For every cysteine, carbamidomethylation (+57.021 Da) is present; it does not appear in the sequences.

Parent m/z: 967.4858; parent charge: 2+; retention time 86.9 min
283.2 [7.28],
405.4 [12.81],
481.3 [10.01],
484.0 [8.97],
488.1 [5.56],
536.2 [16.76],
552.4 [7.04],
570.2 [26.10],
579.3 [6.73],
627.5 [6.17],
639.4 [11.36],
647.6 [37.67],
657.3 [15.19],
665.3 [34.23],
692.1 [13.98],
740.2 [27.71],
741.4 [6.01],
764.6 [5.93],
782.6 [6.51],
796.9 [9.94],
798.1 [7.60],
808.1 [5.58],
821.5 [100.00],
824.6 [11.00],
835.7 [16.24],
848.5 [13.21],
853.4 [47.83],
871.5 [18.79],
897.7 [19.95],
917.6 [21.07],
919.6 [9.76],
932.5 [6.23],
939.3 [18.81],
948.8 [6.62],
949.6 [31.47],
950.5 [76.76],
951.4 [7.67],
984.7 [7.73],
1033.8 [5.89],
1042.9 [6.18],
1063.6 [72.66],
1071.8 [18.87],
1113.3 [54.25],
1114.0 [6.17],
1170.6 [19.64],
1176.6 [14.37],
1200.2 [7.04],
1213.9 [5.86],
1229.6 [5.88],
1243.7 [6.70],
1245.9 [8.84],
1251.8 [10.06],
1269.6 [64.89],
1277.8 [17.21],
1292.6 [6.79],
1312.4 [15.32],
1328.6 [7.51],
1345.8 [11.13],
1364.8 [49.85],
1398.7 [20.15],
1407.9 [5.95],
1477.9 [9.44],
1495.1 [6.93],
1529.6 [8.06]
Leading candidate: AAADAGLSTLIEGVEMTER (0.99)
Modifications: none | Molecular formula: C80H136N22O31S | Calculated mass: 1932.9463 Da | Precursor error: +5.6 ppm | Explained intensity: 58% | Cleavages seen: 11 of 18 | Protein's organism: Rhizobium leguminosarum | Residues the ladder does not order: A1-G6, T17-R19
Matched peaks:
m/z 405.4: y3
m/z 536.2: y4
m/z 552.4: b7-18
m/z 570.2: b7
m/z 639.4: b8-18 or y11(2+)
m/z 657.3: b8
m/z 665.3: y5
m/z 764.6: y6
m/z 821.5: y7
m/z 853.4: b10-18
m/z 871.5: b10
m/z 950.5: y8
m/z 951.4: y8 isotope
m/z 984.7: b11
m/z 1063.6: y9
m/z 1170.6: b13
m/z 1176.6: y10
m/z 1251.8: b14-18
m/z 1269.6: b14
m/z 1277.8: y11
m/z 1364.8: y12
m/z 1398.7: b15
m/z 1477.9: y13
m/z 1529.6: b16

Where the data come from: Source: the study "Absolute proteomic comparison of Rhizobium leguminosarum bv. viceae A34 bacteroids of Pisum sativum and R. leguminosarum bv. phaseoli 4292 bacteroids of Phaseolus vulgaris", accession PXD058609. Digestion enzyme: trypsin. Spectra from LTQ Orbitrap, fragmentation method CID. Expect fragment mass errors of up to 0.5 m/z.